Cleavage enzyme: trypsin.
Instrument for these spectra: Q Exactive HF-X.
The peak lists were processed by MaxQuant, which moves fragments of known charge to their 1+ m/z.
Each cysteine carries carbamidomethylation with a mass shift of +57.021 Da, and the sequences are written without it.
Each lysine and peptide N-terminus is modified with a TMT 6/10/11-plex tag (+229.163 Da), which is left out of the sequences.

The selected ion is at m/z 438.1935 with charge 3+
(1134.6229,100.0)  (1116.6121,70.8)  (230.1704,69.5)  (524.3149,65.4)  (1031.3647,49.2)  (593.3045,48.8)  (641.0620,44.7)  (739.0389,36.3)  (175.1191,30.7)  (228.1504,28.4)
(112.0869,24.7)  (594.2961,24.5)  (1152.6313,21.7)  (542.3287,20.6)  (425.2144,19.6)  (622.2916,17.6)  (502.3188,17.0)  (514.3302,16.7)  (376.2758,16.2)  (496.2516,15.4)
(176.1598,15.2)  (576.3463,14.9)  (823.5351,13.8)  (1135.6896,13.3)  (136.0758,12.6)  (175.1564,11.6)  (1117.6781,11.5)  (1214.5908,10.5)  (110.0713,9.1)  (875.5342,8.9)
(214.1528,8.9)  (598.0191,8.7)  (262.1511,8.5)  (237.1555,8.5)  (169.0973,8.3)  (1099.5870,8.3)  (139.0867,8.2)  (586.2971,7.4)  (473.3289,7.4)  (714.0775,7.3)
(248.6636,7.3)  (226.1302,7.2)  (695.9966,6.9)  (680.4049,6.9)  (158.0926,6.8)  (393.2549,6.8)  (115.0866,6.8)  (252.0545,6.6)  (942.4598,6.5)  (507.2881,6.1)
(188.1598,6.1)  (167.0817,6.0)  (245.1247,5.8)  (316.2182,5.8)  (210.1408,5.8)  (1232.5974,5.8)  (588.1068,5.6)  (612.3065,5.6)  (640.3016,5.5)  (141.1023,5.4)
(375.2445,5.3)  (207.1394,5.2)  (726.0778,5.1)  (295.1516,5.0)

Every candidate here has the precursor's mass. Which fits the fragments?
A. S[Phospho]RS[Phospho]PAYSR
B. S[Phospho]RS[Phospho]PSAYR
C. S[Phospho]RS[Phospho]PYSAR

A (S[Phospho]RS[Phospho]PAYSR).

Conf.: high
Interpreted peaks: 112.0869 (imm(R-NH3)), 136.0758 (imm(Y)), 158.0926 (y_1-NH3), 175.1191 (y_1), 228.1504 (b_2-H3PO4^2), 230.1704 (tag ion), 245.1247 (y_2-NH3), 262.1511 (y_2), 425.2144 (y_3), 496.2516 (y_4), 593.3045 (y_5), 622.2916 (b_3-H3PO4)